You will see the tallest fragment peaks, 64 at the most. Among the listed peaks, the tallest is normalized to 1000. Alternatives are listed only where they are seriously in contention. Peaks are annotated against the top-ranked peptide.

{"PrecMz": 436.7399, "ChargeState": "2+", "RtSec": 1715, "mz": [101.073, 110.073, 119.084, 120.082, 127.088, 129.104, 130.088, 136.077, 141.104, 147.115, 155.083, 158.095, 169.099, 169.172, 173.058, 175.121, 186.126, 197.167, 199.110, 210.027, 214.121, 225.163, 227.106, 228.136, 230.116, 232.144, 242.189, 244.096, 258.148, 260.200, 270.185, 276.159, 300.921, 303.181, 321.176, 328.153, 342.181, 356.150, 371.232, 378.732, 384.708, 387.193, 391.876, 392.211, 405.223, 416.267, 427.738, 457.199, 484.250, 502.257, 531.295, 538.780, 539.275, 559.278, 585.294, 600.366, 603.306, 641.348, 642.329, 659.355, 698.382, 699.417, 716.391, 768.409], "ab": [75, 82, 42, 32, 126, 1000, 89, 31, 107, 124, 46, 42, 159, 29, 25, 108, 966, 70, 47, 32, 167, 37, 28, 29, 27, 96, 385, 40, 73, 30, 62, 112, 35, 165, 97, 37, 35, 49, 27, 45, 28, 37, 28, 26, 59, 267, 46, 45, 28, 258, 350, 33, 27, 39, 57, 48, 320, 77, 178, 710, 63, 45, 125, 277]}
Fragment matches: 101.073 = imm(Q), 158.095 = y1-NH3, 175.121 = y1, 186.126 = a2, 214.121 = b2, 228.136 = int. VQ, 232.144 = y2, 244.096 = int. QD, 303.181 = y3, 321.176 = y6-H2O++, 342.181 = b3, 416.267 = y4, 427.738 = parent-H2O++, 531.295 = y5, 641.348 = y6-H2O, 642.329 = y6-NH3, 659.355 = y6
Candidate peptides:
- NVQDIAGR [99%]
Chemical formula: C35H61N13O13; Calculated monoisotopic mass: 871.4512 Da; Intensity explained: 43%; Bond coverage: 6 of 7; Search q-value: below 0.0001; Protein match: carbonic anhydrase (KII88_00520, A0AB35FWV9); Location: 192-199; Precursor neutral mass: 871.465 Da

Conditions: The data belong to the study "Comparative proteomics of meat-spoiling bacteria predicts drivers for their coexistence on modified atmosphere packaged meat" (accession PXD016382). Conditions of this sample: material: bacterial cells; medium: meat simulation medium; time: exponential growth phase. Digestion of the proteins employed trypsin. Fragmentation: HCD; instrument: Q Exactive HF-X.